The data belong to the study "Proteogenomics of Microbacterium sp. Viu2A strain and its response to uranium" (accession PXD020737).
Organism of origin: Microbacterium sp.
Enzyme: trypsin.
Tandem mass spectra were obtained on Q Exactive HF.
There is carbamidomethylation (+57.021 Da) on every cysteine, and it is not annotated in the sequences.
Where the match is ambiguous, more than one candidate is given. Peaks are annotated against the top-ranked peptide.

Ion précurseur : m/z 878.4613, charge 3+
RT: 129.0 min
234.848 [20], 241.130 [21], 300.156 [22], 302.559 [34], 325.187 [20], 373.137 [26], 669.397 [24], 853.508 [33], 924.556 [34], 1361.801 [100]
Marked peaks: 300.156: b3, 325.187: internal-PVQ, 373.137: internal-DGEA, 669.397: y5, 853.508: y7, 924.556: y8, 1361.801: y12
Rank 1: ALDGEAVEESAAEPVQLAALMHLLR, probability 0.60; else another sequence or form, probability 0.40